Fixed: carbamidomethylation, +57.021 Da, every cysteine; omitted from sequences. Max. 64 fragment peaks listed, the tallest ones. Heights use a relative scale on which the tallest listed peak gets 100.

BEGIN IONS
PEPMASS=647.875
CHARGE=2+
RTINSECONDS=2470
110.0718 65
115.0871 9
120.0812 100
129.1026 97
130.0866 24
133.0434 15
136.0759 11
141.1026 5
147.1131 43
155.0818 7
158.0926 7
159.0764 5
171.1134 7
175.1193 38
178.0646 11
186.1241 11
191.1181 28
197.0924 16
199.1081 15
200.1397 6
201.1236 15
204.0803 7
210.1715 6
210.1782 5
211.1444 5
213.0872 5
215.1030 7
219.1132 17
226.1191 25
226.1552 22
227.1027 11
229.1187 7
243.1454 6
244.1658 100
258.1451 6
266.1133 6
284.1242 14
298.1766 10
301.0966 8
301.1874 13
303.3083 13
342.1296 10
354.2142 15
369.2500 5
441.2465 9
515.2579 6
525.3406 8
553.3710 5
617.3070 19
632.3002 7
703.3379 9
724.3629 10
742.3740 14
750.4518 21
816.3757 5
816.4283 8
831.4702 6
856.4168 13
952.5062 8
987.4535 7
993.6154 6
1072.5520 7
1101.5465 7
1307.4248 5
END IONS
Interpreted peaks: [(129.1026, "y1-H2O"), (130.0866, "y1-NH3"), (147.1131, "y1"), (197.0924, "b2-H2O"), (215.1030, "b2"), (226.1552, "y2-H2O"), (244.1658, "y2"), (284.1242, "b3-H2O"), (298.1766, "internal-SPL"), (354.2142, "internal-PQK"), (441.2465, "internal-SPQK"), (553.3710, "y5"), (724.3629, "b7-H2O"), (742.3740, "b7"), (952.5062, "b9"), (993.6154, "y9")]
Top hit: [Acetyl]-ATSPQKSPLVPK
Assignment confidence: 80%

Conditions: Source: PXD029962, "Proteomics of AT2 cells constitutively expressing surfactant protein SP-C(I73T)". Sample: Mus musculus. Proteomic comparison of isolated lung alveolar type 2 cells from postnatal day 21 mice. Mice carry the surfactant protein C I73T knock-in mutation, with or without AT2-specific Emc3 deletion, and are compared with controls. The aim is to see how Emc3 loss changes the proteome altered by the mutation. Conditions of this sample: strain: C57BL/6J; material: isolated lung alveolar type 2 cells; genotype: wild type (WT/CreERT). Digestion protease: trypsin. Which instrument and fragmentation? Q Exactive HF and HCD.